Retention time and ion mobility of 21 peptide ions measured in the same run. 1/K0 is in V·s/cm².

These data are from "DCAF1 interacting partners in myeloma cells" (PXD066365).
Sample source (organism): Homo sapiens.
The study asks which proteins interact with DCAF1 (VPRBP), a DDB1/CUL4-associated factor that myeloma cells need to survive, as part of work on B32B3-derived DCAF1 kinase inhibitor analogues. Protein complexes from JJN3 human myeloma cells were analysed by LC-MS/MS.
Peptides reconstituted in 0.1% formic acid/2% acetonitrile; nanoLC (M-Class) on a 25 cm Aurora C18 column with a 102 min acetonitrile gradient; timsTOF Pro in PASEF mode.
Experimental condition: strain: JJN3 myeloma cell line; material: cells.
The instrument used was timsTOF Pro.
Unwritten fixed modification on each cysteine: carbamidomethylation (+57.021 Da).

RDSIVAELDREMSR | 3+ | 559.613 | 72.8 min | 0.843
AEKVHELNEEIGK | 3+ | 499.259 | 36.7 min | 0.776
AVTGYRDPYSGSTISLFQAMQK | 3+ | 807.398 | 91.4 min | 0.922
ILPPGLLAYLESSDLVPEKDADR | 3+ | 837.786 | 107.7 min | 0.964
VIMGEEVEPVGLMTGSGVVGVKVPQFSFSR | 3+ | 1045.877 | 106.2 min | 1.072
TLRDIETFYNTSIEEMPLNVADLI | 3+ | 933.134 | 118.3 min | 1.008
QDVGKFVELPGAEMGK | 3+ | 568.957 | 75.3 min | 0.794
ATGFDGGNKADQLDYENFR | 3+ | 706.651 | 68.7 min | 0.878
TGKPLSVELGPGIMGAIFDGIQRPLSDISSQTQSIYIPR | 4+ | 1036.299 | 113.5 min | 0.949
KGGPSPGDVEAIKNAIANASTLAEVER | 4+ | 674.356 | 96.6 min | 0.921
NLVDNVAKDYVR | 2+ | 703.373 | 67.7 min | 1.009
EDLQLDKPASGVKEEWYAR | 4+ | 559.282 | 68.5 min | 0.797
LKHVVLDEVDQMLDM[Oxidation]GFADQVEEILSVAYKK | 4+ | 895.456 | 114.9 min | 1.009
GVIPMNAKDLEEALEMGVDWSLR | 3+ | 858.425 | 114.0 min | 1.100
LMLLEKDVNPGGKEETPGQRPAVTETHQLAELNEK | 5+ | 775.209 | 71.6 min | 1.003
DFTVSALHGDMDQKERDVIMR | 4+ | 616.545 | 76.1 min | 0.838
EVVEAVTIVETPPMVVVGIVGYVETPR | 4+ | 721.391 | 118.8 min | 1.014
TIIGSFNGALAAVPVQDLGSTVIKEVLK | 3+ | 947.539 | 113.2 min | 1.040
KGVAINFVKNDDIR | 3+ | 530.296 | 54.0 min | 0.831
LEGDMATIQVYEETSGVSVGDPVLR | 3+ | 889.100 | 100.0 min | 1.081
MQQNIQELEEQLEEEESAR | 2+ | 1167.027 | 93.3 min | 1.213